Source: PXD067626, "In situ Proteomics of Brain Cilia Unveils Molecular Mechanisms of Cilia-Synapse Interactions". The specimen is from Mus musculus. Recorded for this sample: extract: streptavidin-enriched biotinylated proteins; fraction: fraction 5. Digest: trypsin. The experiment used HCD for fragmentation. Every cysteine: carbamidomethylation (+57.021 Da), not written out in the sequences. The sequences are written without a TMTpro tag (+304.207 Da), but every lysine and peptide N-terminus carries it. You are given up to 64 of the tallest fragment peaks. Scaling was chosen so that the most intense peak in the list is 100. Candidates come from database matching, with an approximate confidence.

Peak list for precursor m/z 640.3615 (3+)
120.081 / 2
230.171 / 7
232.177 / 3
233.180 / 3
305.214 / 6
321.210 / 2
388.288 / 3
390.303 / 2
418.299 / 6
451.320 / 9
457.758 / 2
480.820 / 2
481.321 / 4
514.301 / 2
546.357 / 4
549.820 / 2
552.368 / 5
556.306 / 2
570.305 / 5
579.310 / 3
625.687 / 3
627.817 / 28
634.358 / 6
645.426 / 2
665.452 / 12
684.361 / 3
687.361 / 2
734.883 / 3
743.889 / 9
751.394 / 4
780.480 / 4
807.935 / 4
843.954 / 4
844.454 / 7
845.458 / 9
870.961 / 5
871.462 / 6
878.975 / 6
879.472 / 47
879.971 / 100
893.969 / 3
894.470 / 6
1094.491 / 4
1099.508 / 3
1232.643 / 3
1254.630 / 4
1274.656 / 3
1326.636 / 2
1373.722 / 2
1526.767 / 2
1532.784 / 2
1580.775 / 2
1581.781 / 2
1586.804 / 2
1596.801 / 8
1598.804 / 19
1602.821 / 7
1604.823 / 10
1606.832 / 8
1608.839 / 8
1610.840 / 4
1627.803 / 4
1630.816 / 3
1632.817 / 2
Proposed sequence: LQVSQQEDITK with a sodium ion in place of a proton (+21.982 Da); the site is not settled (confidence 40%) or none of these (confidence 60%)
Observed mass: 1918.063 Da
What each peak is: 305.214 (intact tag), 390.303 (a(1)), 418.299 (b(1)), 451.320 (y(1)), 546.357 (b(2)), 552.368 (y(2)), 634.358 (prec-H2O^3), 645.426 (b(3)), 665.452 (y(3)), 687.361 (y(9)^2), 751.394 (y(10)^2), 780.480 (y(4)), 1254.630 (b(8)), 1274.656 (y(8)), 1373.722 (y(9))